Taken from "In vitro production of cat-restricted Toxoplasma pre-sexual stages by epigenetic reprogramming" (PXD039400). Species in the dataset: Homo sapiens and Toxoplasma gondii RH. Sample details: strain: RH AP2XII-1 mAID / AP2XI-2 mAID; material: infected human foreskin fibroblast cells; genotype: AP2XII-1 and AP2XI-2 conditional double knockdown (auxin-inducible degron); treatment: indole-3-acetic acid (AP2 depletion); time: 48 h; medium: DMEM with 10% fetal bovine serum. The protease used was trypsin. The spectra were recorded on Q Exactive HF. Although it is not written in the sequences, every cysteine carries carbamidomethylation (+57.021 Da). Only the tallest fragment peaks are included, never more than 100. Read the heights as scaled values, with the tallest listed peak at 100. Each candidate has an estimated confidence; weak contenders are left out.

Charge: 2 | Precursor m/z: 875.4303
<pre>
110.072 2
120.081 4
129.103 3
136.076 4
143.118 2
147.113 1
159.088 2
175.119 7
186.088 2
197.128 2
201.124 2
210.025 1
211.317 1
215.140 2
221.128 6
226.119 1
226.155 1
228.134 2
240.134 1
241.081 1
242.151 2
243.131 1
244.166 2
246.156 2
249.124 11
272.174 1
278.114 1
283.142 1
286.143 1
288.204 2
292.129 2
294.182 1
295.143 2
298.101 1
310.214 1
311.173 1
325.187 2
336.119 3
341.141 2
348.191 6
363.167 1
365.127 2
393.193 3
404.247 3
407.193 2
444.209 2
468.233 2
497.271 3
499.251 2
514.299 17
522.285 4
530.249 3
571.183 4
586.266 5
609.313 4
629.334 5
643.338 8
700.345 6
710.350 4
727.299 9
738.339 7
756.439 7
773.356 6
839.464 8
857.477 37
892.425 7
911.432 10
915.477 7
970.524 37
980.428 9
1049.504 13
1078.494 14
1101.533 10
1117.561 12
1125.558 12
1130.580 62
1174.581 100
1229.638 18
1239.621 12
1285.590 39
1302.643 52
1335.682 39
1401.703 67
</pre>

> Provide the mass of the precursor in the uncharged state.
1748.846 Da = 2 × (m/z − 1.00728).

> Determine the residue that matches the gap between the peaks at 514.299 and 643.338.
The interval measures 129.039 and matches glutamate (E), residue mass 129.043.

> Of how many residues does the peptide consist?
Residues: 15.

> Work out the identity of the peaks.
| m/z | ion |
|---|---|
| 136.08 | immonium Y |
| 175.12 | y1 |
| 186.09 | b2 |
| 336.12 | int. YGD |
| 497.27 | y4-NH3 |
| 514.30 | y4 |
| 643.34 | y5 |
| 756.44 | y6 |
| 839.46 | y7-H2O |
| 857.48 | y7 |
| 1130.58 | y9 |
| 1229.64 | y10 |
| 1401.70 | y12 |

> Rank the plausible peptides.
#1 GQYGDVCLTIEPLER	very high